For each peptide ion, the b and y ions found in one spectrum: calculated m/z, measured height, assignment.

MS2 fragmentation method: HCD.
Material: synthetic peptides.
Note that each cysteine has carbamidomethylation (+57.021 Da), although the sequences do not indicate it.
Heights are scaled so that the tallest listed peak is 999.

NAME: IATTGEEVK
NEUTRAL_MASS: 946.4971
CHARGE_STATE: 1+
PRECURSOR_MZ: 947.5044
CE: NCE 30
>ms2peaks
147.113 (rel. int. 190) y1,
185.128 (rel. int. 180) b2,
246.181 (rel. int. 420) y2,
286.176 (rel. int. 140) b3,
375.224 (rel. int. 689) y3,
444.245 (rel. int. 150) b5,
504.266 (rel. int. 310) y4,
561.288 (rel. int. 959) y5,
573.288 (rel. int. 330) b6,
662.336 (rel. int. 959) y6,
702.330 (rel. int. 999) b7,
763.383 (rel. int. 959) y7,
801.399 (rel. int. 330) b8,
834.420 (rel. int. 350) y8
END

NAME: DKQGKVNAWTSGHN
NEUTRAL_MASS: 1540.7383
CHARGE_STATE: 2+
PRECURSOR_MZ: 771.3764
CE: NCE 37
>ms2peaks
133.061 (rel. int. 70) y1,
244.129 (rel. int. 639) b2,
270.120 (rel. int. 999) y2,
327.141 (rel. int. 450) y3,
372.188 (rel. int. 619) b3,
414.173 (rel. int. 629) y4,
429.209 (rel. int. 140) b4,
515.221 (rel. int. 689) y5,
557.304 (rel. int. 240) b5,
585.786 (rel. int. 30) y11²⁺,
649.815 (rel. int. 30) y12²⁺,
656.373 (rel. int. 170) b6,
701.300 (rel. int. 370) y6,
705.350 (rel. int. 90) b13²⁺,
713.863 (rel. int. 80) y13²⁺,
770.416 (rel. int. 90) b7,
772.337 (rel. int. 300) y7,
841.453 (rel. int. 90) b8,
886.380 (rel. int. 310) y8,
985.449 (rel. int. 290) y9,
1027.532 (rel. int. 90) b9,
1113.544 (rel. int. 70) y10,
1128.580 (rel. int. 30) b10,
1170.565 (rel. int. 240) y11,
1272.633 (rel. int. 70) b12,
1298.624 (rel. int. 20) y12
END

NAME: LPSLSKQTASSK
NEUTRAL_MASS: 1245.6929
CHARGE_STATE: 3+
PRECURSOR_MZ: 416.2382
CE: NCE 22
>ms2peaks
147.113 (rel. int. 20) y1,
211.144 (rel. int. 60) b2,
298.176 (rel. int. 10) b3,
311.164 (rel. int. 20) y6²⁺,
321.177 (rel. int. 20) y3,
392.214 (rel. int. 20) y4,
418.727 (rel. int. 50) y8²⁺,
475.269 (rel. int. 50) y9²⁺,
493.262 (rel. int. 50) y5,
518.785 (rel. int. 500) y10²⁺,
567.312 (rel. int. 999) y11²⁺,
621.320 (rel. int. 20) y6,
626.387 (rel. int. 20) b6,
836.447 (rel. int. 20) y8
END

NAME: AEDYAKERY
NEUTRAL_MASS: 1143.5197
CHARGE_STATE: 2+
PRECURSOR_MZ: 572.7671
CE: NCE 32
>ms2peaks
182.081 (rel. int. 20) y1,
201.087 (rel. int. 440) b2,
298.164 (rel. int. 20) y4²⁺,
316.114 (rel. int. 569) b3,
333.682 (rel. int. 90) y5²⁺,
338.182 (rel. int. 150) y2,
415.214 (rel. int. 340) y6²⁺,
467.225 (rel. int. 290) y3,
472.727 (rel. int. 549) y7²⁺,
479.177 (rel. int. 60) b4,
482.230 (rel. int. 110) b8²⁺,
537.249 (rel. int. 300) y8²⁺,
550.214 (rel. int. 30) b5,
595.320 (rel. int. 579) y4,
666.357 (rel. int. 999) y5,
807.352 (rel. int. 20) b7,
829.420 (rel. int. 539) y6,
944.447 (rel. int. 879) y7,
1073.490 (rel. int. 50) y8
END

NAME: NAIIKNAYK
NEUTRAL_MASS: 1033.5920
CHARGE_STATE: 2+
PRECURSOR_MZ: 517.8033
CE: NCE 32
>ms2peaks
147.113 (rel. int. 300) y1,
186.087 (rel. int. 979) b2,
299.171 (rel. int. 679) b3,
310.176 (rel. int. 130) y2,
368.721 (rel. int. 90) y6²⁺,
381.213 (rel. int. 70) y3,
412.255 (rel. int. 60) b4,
425.263 (rel. int. 420) y7²⁺,
444.751 (rel. int. 10) b8²⁺,
460.782 (rel. int. 360) y8²⁺,
495.256 (rel. int. 310) y4,
540.350 (rel. int. 70) b5,
623.351 (rel. int. 519) y5,
654.393 (rel. int. 30) b6,
725.430 (rel. int. 90) b7,
736.435 (rel. int. 999) y6,
849.519 (rel. int. 480) y7,
888.494 (rel. int. 40) b8,
920.556 (rel. int. 50) y8
END

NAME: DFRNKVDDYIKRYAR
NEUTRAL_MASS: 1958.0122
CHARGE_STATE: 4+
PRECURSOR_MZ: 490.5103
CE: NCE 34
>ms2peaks
175.119 (rel. int. 130) y1,
263.103 (rel. int. 20) b2,
323.859 (rel. int. 20) y7³⁺,
331.174 (rel. int. 40) b5²⁺,
347.211 (rel. int. 30) y5²⁺,
362.201 (rel. int. 20) y8³⁺,
380.709 (rel. int. 260) b6²⁺,
400.544 (rel. int. 10) y9³⁺,
403.753 (rel. int. 60) y6²⁺,
409.219 (rel. int. 40) y3,
419.204 (rel. int. 40) b3,
433.567 (rel. int. 40) y10³⁺,
438.222 (rel. int. 80) b7²⁺,
476.265 (rel. int. 30) y11³⁺,
485.285 (rel. int. 490) y7²⁺,
495.736 (rel. int. 30) b8²⁺,
514.279 (rel. int. 10) y12³⁺,
533.247 (rel. int. 50) b4,
542.799 (rel. int. 380) y8²⁺,
565.320 (rel. int. 20) y4,
566.313 (rel. int. 60) y13³⁺,
600.312 (rel. int. 999) y9²⁺,
615.336 (rel. int. 30) y14³⁺,
649.846 (rel. int. 180) y10²⁺,
661.342 (rel. int. 160) b5
END